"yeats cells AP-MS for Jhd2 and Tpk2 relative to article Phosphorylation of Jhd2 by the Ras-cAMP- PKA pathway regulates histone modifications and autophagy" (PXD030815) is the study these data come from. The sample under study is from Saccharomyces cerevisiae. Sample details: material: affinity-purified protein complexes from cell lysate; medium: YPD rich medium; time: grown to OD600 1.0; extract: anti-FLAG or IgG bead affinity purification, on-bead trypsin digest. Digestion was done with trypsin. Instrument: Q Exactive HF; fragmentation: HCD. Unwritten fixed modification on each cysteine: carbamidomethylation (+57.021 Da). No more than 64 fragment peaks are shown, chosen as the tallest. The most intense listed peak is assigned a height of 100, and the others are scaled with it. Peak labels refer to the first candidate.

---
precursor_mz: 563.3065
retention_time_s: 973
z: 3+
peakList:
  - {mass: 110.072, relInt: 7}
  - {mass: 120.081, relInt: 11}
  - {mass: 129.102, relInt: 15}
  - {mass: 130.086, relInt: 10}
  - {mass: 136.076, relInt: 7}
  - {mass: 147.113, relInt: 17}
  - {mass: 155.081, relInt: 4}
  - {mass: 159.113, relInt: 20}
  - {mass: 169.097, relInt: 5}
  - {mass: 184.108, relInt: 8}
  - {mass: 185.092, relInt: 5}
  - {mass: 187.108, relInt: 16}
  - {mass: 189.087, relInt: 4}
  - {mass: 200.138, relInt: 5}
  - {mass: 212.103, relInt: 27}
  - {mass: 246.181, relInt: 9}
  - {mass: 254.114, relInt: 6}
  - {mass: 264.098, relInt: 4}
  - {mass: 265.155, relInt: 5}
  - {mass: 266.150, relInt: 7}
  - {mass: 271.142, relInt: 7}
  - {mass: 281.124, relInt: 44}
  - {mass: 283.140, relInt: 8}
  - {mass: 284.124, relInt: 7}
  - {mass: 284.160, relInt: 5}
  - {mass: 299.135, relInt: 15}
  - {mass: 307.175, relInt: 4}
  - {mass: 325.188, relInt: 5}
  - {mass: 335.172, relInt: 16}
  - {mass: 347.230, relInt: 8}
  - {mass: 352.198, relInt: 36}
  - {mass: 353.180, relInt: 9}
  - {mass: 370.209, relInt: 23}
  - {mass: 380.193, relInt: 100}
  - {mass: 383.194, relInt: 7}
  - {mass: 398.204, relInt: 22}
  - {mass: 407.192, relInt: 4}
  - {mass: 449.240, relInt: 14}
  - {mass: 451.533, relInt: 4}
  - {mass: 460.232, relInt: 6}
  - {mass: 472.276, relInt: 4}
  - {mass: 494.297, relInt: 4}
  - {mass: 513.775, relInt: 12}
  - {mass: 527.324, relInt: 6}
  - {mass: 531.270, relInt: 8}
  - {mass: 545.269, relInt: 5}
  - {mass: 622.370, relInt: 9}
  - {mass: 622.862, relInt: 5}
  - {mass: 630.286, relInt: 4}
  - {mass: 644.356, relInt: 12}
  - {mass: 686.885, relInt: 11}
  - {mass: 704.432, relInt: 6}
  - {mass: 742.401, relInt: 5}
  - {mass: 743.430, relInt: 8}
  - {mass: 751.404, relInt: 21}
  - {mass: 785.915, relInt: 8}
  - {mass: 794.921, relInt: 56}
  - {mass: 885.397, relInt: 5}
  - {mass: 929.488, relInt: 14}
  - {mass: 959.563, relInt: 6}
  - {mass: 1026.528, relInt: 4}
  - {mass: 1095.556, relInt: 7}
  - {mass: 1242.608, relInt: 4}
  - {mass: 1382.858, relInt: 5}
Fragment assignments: 120.081 -> F immonium, 129.102 -> y(1)-H2O, 130.086 -> y(1)-NH3, 147.113 -> y(1), 159.113 -> a(2), 169.097 -> b(2)-H2O, 187.108 -> b(2), 246.181 -> y(2), 347.230 -> y(3), 353.180 -> int(PGTP), 494.297 -> y(4), 686.885 -> y(12)²⁺, 704.432 -> y(6), 742.401 -> y(13)-H2O²⁺, 751.404 -> y(13)²⁺, 785.915 -> y(14)-H2O²⁺, 794.921 -> y(14)²⁺, 959.563 -> y(9)
Candidate: VSEEQRPGTPLFTVK
Estimated confidence: 99%
Modifications: none; Chemical formula: C75H122N20O24; Error: +2.1 ppm; Explained intensity: 31%; Backbone bonds with an ion: 9 of 14; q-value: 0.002; Neutral mass: 1686.898 Da; Cleavage: one end was not made by the enzyme; Order not shown by the fragments: E4-R6, P7-T9, P10-L11